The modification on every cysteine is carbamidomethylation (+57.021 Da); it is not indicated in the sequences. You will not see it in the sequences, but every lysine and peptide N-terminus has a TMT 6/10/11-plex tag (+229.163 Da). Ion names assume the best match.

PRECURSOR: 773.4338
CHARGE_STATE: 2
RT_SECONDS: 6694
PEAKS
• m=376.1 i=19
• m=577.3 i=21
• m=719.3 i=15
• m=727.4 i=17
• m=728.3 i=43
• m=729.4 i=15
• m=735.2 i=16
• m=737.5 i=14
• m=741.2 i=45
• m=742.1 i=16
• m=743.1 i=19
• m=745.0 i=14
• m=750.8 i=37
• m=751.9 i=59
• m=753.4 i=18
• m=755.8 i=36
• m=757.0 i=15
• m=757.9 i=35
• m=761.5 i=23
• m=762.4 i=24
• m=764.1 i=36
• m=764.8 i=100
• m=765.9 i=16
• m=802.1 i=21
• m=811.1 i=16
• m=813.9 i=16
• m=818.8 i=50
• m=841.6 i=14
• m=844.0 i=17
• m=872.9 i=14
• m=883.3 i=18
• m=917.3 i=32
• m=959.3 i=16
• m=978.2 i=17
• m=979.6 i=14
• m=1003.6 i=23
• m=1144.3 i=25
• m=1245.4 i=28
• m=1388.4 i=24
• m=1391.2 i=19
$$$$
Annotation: y6 at 728.3, y6 iso1 at 729.4, precursor-H2O^2 at 764.1, b6 at 917.3, y9 or b8 at 1144.3, y10 at 1245.4
Candidates:
1) ATWTEVVQINR | 0.90
Modified residues: only the fixed ones | Theoretical neutral mass: 1544.8514 Da | Share of listed intensity explained: 17% | Organism: Mus musculus | Measured neutral mass: 1544.853 Da | Residues whose order the peaks leave open: T2-E5, V7-R11

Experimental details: Species in the dataset: Homo sapiens and Mus musculus. Experimental condition: material: hippocampus; tmt channels: Ubqln2 knockout and wild type littermates mixed; method: TMT10-plex SPS-MS3, Orbitrap Fusion; fraction: 10. Enzymatic digestion was performed using trypsin. Precursors were fragmented using CID. Low-resolution MS/MS; allow 0.5 m/z on fragment masses.